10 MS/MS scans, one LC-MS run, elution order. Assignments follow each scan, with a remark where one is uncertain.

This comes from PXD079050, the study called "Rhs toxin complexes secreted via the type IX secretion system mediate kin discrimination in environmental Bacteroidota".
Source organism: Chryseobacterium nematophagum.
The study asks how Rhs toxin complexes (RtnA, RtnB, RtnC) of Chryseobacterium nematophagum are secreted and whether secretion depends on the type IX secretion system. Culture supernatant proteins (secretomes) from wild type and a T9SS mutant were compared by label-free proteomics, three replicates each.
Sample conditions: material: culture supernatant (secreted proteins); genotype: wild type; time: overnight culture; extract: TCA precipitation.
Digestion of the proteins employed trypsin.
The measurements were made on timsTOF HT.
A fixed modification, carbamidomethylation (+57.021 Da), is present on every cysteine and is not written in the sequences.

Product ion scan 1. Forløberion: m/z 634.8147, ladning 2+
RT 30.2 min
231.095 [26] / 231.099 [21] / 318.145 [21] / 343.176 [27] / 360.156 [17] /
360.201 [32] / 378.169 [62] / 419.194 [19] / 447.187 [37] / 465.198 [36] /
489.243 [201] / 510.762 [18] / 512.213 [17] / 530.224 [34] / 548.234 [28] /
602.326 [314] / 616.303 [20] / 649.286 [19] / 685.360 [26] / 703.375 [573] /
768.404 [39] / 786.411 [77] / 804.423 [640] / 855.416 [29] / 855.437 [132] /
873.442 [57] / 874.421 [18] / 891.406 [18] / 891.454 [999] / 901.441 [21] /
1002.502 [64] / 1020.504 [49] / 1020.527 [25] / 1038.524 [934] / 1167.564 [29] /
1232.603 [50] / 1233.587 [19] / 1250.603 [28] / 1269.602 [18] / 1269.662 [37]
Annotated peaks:
b2: 231.099
y3-NH3: 343.176
b3-H2O: 360.156
y3: 360.201
b3: 378.169
b4-H2O: 447.187
b4: 465.198
y4: 489.243
y9-H2O++: 510.762
b5-H2O: 548.234
y5: 602.326
b6-H2O: 649.286
y6-H2O: 685.360
y6: 703.375
y7-H2O: 786.411
y7: 804.423
y8-H2O: 873.442
y8-NH3: 874.421
b8-H2O: 891.406
y8: 891.454
y9-H2O: 1020.504
y9: 1038.524
y10: 1167.564
Proposed peptide: TEFSTTLQ[Deamidated]NAR (confidence 99%)
Monoisotopic mass: 1267.6044 Da
Precursor mass error: +8.2 ppm
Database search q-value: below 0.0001

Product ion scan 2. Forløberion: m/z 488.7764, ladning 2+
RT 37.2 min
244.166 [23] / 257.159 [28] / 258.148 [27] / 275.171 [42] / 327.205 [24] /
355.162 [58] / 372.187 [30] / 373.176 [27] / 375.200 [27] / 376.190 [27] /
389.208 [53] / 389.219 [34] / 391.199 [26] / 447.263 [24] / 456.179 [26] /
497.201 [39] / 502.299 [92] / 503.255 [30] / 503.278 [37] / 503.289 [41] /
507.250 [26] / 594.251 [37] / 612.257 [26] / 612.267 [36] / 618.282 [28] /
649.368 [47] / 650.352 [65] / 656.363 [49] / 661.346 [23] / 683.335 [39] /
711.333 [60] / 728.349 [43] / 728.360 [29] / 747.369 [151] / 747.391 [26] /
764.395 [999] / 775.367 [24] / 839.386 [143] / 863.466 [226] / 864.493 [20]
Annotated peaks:
y2-H2O: 257.159
y2-NH3: 258.148
y2: 275.171
y3-NH3: 372.187
int(FLN): 375.200
int(N[Deamidated]FL): 376.190
y3: 389.219
y4: 502.299
y5: 649.368
y6-NH3: 747.369
y6: 764.395
y7: 863.466
Proposed peptide: LVN[Deamidated]FLNQK (confidence 45%); or LVNFLN[Deamidated]QK (confidence 30%)
Too few site-determining ions to place the modification firmly.

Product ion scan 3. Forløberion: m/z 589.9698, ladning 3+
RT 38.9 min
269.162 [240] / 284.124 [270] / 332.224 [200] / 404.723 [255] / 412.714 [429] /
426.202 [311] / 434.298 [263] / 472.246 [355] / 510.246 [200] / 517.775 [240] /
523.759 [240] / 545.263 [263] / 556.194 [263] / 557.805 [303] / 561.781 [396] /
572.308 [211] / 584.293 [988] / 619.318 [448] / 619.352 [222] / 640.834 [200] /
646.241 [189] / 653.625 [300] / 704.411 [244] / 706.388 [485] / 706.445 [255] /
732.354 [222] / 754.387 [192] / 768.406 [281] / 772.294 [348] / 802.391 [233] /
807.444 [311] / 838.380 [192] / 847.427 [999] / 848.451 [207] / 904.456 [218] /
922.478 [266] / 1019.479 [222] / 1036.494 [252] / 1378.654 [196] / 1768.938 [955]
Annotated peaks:
y3: 332.224
b4: 472.246
y9-NH3++: 510.246
p-NH3+++: 584.293
b5: 619.318
y5: 619.352
y6: 706.388
b14-H2O++: 802.391
y7: 807.444
b7: 847.427
y8-NH3: 904.456
y9-NH3: 1019.479
y9: 1036.494
Proposed peptide: SLRDFIN[Deamidated]NTSWTGKK (confidence 98%)
Monoisotopic mass: 1766.8951 Da
Precursor mass error: -4.3 ppm
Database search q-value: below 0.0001

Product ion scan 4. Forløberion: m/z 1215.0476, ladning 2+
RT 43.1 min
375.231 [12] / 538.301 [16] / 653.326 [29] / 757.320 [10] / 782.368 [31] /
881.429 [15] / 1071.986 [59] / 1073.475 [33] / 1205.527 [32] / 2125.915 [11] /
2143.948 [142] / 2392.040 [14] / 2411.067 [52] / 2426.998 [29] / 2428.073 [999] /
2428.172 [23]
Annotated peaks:
y3: 375.231
y4: 538.301
y5: 653.326
y6: 782.368
y7: 881.429
y18++: 1071.986
p-H2O++: 1205.527
y18-NH3: 2125.915
p: 2428.073
Proposed peptide: DGIPVNCTNFQN[Deamidated]GEVEDYTVR via the M+1 peak (confidence 70%); or DGIPVN[Deamidated]CTNFQN[Deamidated]GEVEDYTVR (confidence 5%)

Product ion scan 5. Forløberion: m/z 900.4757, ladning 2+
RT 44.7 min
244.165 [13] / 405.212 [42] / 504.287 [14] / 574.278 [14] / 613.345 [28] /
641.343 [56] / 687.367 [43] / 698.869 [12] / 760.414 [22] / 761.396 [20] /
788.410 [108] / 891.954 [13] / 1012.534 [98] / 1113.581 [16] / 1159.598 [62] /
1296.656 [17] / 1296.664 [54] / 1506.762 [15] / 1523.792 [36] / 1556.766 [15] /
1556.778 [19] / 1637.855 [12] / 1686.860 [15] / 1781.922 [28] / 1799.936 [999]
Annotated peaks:
y2: 244.165
b3: 405.212
b4: 504.287
y5: 574.278
a5: 613.345
b5: 641.343
y6: 687.367
a6: 760.414
b6: 788.410
p-NH3++: 891.954
y9: 1012.534
b9: 1113.581
y10: 1159.598
y11: 1296.656
b11-NH3: 1296.664
y13-NH3: 1506.762
y13: 1523.792
b13: 1556.778
y14: 1686.860
p: 1799.936
Proposed peptide: IYQVHFPIDISNQ[Deamidated]PK (confidence 70%); or IYQVHFPIDISN[Deamidated]QPK (confidence 30%)
Too few site-determining ions to place the modification firmly.

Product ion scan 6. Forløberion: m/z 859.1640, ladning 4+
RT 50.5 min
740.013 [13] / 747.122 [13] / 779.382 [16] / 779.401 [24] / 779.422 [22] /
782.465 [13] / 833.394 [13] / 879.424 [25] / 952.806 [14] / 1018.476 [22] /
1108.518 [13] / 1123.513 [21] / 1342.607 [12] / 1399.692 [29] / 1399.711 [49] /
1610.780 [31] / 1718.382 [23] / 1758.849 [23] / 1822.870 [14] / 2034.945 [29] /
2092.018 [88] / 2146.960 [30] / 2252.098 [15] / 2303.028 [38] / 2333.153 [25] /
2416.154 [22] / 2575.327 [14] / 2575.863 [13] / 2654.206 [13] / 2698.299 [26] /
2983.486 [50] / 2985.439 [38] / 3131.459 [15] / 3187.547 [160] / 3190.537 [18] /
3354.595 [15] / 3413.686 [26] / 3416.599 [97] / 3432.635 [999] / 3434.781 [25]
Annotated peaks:
y6: 779.401
y9: 1108.518
b12: 1342.607
y11: 1399.692
y14: 1758.849
b16: 1822.870
b18: 2034.945
y17: 2092.018
b27: 3131.459
Proposed peptide: NMGFEGVHLDIEPHVFPDYKDN[Deamidated]VELYAQR (confidence 55%); or NMGFEGVHLDIEPHVFPDYKDNVELYAQR via the M+1 peak (confidence 15%); or NMGFEGVHLDIEPHVFPDYKDNVELYAQ[Deamidated]R (confidence 10%)

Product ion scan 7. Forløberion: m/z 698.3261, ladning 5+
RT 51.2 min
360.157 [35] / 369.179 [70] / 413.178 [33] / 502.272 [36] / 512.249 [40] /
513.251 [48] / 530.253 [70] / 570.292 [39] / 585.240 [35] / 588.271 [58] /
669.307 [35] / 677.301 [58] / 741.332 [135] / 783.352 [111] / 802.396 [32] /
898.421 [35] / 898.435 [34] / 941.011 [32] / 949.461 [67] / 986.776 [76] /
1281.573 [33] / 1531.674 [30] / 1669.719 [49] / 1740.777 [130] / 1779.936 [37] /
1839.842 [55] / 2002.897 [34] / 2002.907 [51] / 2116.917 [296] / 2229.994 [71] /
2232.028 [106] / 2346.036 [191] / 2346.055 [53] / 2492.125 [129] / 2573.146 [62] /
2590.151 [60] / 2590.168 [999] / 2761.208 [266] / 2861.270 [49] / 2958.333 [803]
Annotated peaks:
int(DPF): 360.157
int(PVGD): 369.179
b7-H2O: 512.249
b7: 530.253
y7: 802.396
b11: 898.421
y8: 949.461
y26+++: 986.776
y14: 1669.719
y15: 1740.777
y16: 1839.842
y17: 2002.897
y20: 2346.036
y22-NH3: 2573.146
y22: 2590.151
y25: 2861.270
y26: 2958.333
Proposed peptide: GVTGSGAPVGDPFDIDYVAHEMGHQ[Deamidated]FGANHTFR (confidence 65%); or GVTGSGAPVGDPFDIDYVAHEMGHQFGANHTFR via the M+1 peak (confidence 5%)
The 1 Da shift has two readings: isotope or deamidation.

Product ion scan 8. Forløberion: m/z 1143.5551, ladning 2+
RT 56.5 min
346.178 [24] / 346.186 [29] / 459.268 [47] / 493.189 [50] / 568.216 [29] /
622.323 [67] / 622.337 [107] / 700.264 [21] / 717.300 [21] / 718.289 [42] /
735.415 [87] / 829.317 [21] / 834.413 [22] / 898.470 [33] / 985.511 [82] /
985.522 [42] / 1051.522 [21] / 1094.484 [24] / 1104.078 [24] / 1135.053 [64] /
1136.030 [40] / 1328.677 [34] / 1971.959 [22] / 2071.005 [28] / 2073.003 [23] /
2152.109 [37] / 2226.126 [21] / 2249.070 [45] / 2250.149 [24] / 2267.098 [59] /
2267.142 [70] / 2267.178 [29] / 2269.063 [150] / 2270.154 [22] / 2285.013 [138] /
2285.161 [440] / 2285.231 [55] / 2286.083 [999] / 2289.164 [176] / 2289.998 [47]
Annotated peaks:
y3: 346.186
y4: 459.268
y5: 622.337
b7-H2O: 700.264
b7: 718.289
y6: 735.415
b8-NH3: 829.317
y7: 898.470
y8: 985.511
p-NH3++: 1135.053
y18: 2071.005
p: 2286.083
Proposed peptide: NTN[Deamidated]GQAMQIDNLSYIYLGNR (confidence 40%); or NTNGQAMQ[Deamidated]IDNLSYIYLGNR (confidence 30%); or NTNGQ[Deamidated]AMQIDNLSYIYLGNR (confidence 10%)
Too few site-determining ions to place the modification firmly.

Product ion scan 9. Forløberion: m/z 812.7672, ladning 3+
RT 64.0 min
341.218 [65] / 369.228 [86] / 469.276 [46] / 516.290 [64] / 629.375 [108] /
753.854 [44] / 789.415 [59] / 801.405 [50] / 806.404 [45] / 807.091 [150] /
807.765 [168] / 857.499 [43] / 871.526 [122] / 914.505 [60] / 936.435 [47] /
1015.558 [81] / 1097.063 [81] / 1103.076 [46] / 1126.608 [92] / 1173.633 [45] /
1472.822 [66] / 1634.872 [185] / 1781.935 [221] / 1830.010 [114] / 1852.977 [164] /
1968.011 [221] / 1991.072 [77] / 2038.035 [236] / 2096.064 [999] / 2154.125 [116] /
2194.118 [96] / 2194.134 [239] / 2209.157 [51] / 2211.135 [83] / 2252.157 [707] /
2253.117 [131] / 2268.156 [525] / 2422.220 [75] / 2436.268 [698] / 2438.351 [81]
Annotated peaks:
b4: 341.218
b6: 469.276
p-NH3+++: 807.091
b21++: 1103.076
y14: 1634.872
y15: 1781.935
y16: 1852.977
y17: 1968.011
y19: 2096.064
y21: 2252.157
p: 2436.268
Proposed peptide: ALGVGADAFYSLVDNEKVIIQ[Deamidated]GR (confidence 45%); or ALGVGADAFYSLVDN[Deamidated]EKVIIQGR (confidence 20%)
Too few site-determining ions to place the modification firmly.

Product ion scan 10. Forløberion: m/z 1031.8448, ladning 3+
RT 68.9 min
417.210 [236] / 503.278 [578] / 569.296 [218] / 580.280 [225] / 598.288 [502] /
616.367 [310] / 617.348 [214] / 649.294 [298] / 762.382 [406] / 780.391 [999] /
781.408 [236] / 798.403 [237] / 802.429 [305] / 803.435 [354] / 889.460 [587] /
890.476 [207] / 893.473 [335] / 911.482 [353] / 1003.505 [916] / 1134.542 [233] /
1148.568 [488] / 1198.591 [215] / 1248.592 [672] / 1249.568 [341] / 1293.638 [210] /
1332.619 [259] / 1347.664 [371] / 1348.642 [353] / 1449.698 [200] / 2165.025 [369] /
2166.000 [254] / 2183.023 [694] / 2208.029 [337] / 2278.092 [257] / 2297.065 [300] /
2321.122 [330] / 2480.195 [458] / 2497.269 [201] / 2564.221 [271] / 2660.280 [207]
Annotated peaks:
b4-H2O: 417.210
y4: 503.278
b5-H2O: 580.280
b5: 598.288
y5: 616.367
b7-H2O: 780.391
b7: 798.403
y7: 802.429
y8: 889.460
b8-H2O: 893.473
b8: 911.482
y9: 1003.505
y10: 1134.542
y21++: 1148.568
b11: 1198.591
y11: 1248.592
y12: 1347.664
y20-H2O: 2165.025
y20-NH3: 2166.000
y20: 2183.023
y21-H2O: 2278.092
Proposed peptide: SVTFYSILGTQ[Deamidated]VANYTVNMNSGEINIEK (confidence 70%); or SVTFYSILGTQVANYTVN[Deamidated]MNSGEINIEK (confidence 10%)
Too few site-determining ions to place the modification firmly.